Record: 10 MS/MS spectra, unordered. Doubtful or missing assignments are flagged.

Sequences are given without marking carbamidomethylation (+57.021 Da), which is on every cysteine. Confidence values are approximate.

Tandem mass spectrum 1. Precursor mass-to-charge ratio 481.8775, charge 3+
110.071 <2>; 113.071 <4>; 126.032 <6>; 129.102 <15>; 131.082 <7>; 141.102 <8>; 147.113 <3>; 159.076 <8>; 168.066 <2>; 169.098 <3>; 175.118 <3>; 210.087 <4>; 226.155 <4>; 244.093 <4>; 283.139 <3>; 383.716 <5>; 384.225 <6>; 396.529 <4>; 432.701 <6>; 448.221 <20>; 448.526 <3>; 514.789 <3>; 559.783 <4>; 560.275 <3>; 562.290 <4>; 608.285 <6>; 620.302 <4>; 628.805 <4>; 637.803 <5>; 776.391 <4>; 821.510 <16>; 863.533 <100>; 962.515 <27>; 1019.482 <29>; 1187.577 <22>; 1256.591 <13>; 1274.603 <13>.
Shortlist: {"ASS(ph)VNEEAKPGM(ox)K": "high"}
Modifications: phosphorylation on S3 and oxidation on M12 | Molecular formula: C55H95N16O25PS | Intensity explained: 36% | Bonds covered: 6 of 12 | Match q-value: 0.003 | Organism: Exaiptasia diaphana | Measured neutral mass: 1442.611 Da
Matched peaks:
129.102	y1-H2O
131.082	a2
147.113	y1
159.076	b2
384.225	y4-CH4SO
448.221	y4
559.783	y10^2
637.803	y12-H3PO4^2
776.391	y7
1019.482	y9
1187.577	y11-H3PO4
1274.603	y12-H3PO4

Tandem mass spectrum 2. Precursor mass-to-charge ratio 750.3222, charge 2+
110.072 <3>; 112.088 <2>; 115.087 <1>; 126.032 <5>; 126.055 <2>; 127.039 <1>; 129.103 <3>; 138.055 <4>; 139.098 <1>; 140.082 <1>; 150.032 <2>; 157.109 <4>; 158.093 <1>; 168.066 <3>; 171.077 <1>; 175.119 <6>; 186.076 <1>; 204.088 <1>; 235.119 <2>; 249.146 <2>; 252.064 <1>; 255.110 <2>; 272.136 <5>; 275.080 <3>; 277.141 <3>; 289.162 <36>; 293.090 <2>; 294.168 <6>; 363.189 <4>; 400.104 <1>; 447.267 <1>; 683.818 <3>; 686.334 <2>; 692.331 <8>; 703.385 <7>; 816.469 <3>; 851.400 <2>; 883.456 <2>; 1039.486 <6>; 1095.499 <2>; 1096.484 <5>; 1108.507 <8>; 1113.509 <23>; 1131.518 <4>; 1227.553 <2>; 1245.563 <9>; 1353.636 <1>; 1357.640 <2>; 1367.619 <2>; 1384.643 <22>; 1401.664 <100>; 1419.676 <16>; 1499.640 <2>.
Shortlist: {"RHS(ph)STFNVSDNR": "very high"}
Modifications: phosphorylation on S3 | Molecular formula: C57H91N22O24P | Intensity explained: 36% | Bonds covered: 5 of 11 | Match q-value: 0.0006 | Organism: Exaiptasia diaphana | Measured neutral mass: 1498.630 Da
Matched peaks:
110.072	Imm-H
112.088	Imm-R-NH3
157.109	y1-H2O
158.093	y1-NH3
175.119	y1
272.136	y2-NH3
277.141	b2-NH3
289.162	y2
294.168	b2
363.189	b3-H3PO4
851.400	y7
1039.486	y9
1108.507	y10-H3PO4
1113.509	b10-H3PO4
1227.553	b11-H3PO4
1245.563	y11-H3PO4
1499.640	prec

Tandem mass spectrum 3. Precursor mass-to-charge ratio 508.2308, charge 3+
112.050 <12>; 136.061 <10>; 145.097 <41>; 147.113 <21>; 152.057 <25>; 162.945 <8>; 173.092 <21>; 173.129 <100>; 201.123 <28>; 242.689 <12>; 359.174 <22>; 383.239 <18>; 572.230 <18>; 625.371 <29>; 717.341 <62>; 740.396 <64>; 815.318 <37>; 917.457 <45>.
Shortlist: {"TAS(ph)SENLDEIHVK": "low", "TASS(ph)ENLDEIHVK": "low"}
Too few site-determining ions to place the modification firmly.
Organism: Exaiptasia diaphana | Measured neutral mass: 1521.671 Da
Matched peaks for the leading candidate:
145.097	a2
147.113	y1
173.092	b2
383.239	y3
572.230	b6-H3PO4
625.371	y5
740.396	y6

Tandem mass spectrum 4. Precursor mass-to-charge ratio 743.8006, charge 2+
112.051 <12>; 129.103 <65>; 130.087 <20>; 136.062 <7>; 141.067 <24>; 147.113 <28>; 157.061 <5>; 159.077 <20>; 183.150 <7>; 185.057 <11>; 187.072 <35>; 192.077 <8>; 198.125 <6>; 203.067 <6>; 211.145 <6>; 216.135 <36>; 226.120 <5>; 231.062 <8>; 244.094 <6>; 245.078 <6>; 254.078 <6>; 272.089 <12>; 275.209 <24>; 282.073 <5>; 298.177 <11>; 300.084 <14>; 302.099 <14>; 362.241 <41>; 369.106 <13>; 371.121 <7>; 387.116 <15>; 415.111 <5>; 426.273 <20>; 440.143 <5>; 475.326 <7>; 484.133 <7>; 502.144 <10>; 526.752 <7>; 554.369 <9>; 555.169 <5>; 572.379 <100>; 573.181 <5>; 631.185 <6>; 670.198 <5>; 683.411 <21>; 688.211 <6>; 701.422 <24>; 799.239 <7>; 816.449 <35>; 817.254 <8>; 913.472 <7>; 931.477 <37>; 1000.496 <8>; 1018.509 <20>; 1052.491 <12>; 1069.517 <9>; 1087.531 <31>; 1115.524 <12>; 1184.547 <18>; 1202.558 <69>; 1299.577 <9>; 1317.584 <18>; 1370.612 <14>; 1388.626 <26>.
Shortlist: {"ADDS(ph)SDDEPLSKK": "high"}
Modifications: phosphorylation on S4 | Molecular formula: C56H92N15O30P | Intensity explained: 73% | Bonds covered: 11 of 12 | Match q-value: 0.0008 | Organism: Exaiptasia diaphana | Measured neutral mass: 1485.587 Da
Matched peaks:
129.103	y1-H2O
130.087	y1-NH3
147.113	y1
159.077	a2
183.150	internal-PL-CO
185.057	internal-SD-H2O
187.072	b2
198.125	internal-SK-H2O
203.067	internal-SD
211.145	internal-PL
216.135	internal-SK
231.062	internal-DD
245.078	internal-DE
275.209	y2
298.177	internal-PLS
302.099	b3
362.241	y3
371.121	b4-H3PO4
426.273	internal-PLSK
475.326	y4
554.369	y5-H2O
572.379	y5
573.181	b6-H3PO4
683.411	y6-H2O
688.211	b7-H3PO4
701.422	y6
816.449	y7
817.254	b8-H3PO4
913.472	y8-H2O
931.477	y8
1000.496	y9-H2O
1018.509	y9
1087.531	y10-H3PO4
1202.558	y11-H3PO4
1317.584	y12-H3PO4

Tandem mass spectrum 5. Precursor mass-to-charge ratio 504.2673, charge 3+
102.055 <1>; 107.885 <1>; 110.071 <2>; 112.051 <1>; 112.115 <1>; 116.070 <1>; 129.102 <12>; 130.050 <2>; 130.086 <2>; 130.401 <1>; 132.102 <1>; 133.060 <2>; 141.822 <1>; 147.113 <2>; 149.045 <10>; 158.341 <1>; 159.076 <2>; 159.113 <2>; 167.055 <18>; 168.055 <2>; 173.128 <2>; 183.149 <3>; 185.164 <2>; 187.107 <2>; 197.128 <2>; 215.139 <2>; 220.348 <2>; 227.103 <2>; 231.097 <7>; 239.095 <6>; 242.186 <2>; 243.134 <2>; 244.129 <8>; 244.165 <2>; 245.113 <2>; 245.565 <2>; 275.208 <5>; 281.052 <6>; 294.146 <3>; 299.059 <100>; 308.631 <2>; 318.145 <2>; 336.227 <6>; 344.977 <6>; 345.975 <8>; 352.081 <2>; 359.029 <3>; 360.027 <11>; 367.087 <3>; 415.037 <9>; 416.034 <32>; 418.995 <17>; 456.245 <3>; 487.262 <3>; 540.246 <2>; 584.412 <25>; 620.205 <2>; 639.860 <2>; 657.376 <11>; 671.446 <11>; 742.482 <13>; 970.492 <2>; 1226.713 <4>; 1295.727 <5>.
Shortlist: {"VSS(ph)QSSLASPVLKK": "low", "VSSQS(ph)SLASPVLKK": "very low", "VSSQSS(ph)LASPVLKK": "very low"}
Too few site-determining ions to place the modification firmly.
Measured neutral mass: 1509.780 Da
Matched peaks for the leading candidate:
129.102	y1-H2O
130.086	y1-NH3
147.113	y1
159.113	a2
187.107	b2
275.208	y2
336.227	y6^2
584.412	y5
657.376	y13-H3PO4^2
671.446	y6
742.482	y7
1226.713	y12-H3PO4

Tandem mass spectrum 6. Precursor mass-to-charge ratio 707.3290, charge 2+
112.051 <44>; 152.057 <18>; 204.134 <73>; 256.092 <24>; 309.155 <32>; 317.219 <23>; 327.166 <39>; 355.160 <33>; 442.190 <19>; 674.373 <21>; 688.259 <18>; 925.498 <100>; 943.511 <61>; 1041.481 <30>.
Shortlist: {"EGSVS(ph)SLDELLGK": "low", "EGSVSS(ph)LDELLGK": "very low"}
Too few site-determining ions to place the modification firmly.
Organism: Exaiptasia diaphana | Measured neutral mass: 1412.643 Da
Matched peaks for the leading candidate:
204.134	y2
256.092	b3-H2O
317.219	y3
355.160	b4-H2O
442.190	b5-H3PO4
674.373	y6
943.511	y9-H3PO4
1041.481	y9

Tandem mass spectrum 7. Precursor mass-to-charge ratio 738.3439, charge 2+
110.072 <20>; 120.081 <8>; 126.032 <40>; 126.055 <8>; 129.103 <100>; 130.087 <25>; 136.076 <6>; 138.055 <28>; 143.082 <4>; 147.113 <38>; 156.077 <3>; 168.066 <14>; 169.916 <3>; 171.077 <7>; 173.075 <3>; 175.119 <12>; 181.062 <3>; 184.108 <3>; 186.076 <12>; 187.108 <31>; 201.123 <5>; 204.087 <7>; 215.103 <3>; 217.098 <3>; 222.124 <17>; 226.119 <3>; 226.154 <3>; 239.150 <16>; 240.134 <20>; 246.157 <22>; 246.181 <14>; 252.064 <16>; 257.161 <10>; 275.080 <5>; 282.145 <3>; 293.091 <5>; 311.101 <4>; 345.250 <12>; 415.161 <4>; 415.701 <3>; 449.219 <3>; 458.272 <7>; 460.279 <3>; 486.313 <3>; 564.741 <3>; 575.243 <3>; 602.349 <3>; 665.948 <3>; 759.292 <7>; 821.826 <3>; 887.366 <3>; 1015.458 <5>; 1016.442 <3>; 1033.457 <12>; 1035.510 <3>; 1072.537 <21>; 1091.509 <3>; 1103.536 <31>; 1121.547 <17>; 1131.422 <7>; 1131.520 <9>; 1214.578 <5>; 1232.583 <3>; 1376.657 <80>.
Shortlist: {"KQSSFES(ph)AADVVK": "very low", "KQSS(ph)FESAADVVK": "very low", "KQS(ph)SFESAADVVK": "very low"}
Too few site-determining ions to place the modification firmly.
Organism: Exaiptasia diaphana | Measured neutral mass: 1474.673 Da
Matched peaks for the leading candidate:
120.081	Imm-F
129.103	y1-H2O
130.087	y1-NH3
147.113	y1
239.150	b2-H2O
240.134	b2-NH3
246.181	y2
257.161	b2
345.250	y3
460.279	y4
602.349	y6
1033.457	b10-H3PO4
1121.547	y11-H3PO4

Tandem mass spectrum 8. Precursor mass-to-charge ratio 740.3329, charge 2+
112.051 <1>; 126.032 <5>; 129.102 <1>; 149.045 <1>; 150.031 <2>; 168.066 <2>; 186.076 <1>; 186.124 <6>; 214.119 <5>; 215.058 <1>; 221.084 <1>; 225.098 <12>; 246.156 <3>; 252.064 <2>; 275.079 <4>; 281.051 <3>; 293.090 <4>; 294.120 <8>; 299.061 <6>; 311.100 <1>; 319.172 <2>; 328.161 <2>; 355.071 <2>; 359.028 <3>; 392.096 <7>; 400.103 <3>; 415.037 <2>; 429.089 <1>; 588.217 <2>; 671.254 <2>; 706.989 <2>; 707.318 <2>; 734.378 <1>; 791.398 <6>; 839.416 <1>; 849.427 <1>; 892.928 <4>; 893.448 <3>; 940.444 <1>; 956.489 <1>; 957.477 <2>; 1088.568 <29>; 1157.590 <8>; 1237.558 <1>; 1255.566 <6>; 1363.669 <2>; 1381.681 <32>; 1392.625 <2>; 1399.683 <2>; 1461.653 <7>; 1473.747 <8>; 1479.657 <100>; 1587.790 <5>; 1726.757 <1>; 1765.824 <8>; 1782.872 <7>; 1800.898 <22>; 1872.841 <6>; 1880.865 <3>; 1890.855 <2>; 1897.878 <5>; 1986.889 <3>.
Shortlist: {"SHS(ph)PVTGGSTAVSGR": "very high"}
Modifications: phosphorylation on S3 | Molecular formula: C56H95N20O25P | Intensity explained: 49% | Bonds covered: 7 of 14 | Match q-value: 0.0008 | Measured neutral mass: 1478.651 Da
Matched peaks:
225.098	b2
294.120	b3-H3PO4
319.172	y3
392.096	b3
588.217	b5
671.254	b6-H2O
734.378	y8
791.398	y9
1088.568	y12
1157.590	y13-H3PO4
1237.558	y13-H2O
1255.566	y13
1392.625	y14
1479.657	prec

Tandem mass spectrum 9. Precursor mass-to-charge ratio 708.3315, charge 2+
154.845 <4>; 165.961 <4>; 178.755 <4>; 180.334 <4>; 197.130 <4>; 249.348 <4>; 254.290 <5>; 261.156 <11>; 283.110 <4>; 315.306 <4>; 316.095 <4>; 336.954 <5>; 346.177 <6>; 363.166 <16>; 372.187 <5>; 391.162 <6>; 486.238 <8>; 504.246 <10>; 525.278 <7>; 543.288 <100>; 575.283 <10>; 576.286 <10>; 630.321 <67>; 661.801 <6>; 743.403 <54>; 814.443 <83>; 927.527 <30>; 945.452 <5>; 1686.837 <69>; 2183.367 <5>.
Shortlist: {"TGS(ph)YLALSPGQGGK": "low", "T(ph)GSYLALSPGQGGK": "very low"}
Too few site-determining ions to place the modification firmly.
Organism: Exaiptasia diaphana | Measured neutral mass: 1414.648 Da
Matched peaks for the leading candidate:
261.156	y3
372.187	y4-NH3
391.162	b4-H3PO4
504.246	b5-H3PO4
543.288	y6
575.283	b6-H3PO4
630.321	y7
743.403	y8
814.443	y9
927.527	y10

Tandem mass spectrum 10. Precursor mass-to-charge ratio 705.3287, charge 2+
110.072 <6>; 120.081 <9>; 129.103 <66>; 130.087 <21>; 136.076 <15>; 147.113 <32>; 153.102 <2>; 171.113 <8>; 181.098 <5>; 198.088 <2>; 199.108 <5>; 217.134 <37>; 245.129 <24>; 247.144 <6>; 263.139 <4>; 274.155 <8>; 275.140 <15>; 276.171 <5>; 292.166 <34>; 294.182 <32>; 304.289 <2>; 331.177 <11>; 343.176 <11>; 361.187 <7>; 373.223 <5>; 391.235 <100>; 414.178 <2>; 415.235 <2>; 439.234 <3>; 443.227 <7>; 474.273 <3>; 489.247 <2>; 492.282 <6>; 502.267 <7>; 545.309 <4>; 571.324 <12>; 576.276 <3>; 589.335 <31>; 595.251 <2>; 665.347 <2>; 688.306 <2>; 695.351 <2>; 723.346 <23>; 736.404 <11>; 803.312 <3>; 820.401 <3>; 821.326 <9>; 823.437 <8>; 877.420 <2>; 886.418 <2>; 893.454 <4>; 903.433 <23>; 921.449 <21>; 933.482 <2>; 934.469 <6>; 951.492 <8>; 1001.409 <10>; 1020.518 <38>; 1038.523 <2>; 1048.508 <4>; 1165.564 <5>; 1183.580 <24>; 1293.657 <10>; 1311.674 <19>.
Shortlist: {"KYS(ph)QSFPTPFK": "very high"}
Modifications: phosphorylation on S3 | Molecular formula: C64H93N14O20P | Intensity explained: 83% | Bonds covered: 9 of 10 | Organism: Exaiptasia diaphana | Measured neutral mass: 1408.643 Da
Matched peaks:
120.081	Imm-F
129.103	y1-H2O
130.087	y1-NH3
136.076	Imm-Y
147.113	y1
171.113	internal-PT-CO
181.098	internal-PT-H2O
199.108	internal-PT
217.134	internal-FP-CO
245.129	internal-FP
274.155	b2-H2O
275.140	b2-NH3
276.171	y2-H2O
292.166	b2
294.182	y2
361.187	b3-H3PO4
373.223	y3-H2O
391.235	y3
443.227	internal-FPTP
474.273	y4-H2O
489.247	b4-H3PO4
492.282	y4
571.324	y5-H2O
576.276	b5-H3PO4
589.335	y5
723.346	b6-H3PO4
736.404	y6
803.312	b6-H2O
820.401	b7-H3PO4
821.326	b6
823.437	y7
921.449	b8-H3PO4
933.482	y8-H2O
934.469	y8-NH3
951.492	y8
1001.409	b8-H2O
1020.518	y9-H3PO4
1165.564	b10-H3PO4
1183.580	y10-H3PO4

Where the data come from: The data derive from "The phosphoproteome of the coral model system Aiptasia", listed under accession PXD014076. Origin (species): Exaiptasia diaphana. Phosphoproteomics of the sea anemone Aiptasia comparing aposymbiotic (symbiont-free) and symbiotic anemones. Protein digestion was performed with trypsin. Peaks come from MaxQuant's processed lists, in which most multiply charged fragments are given as 1+.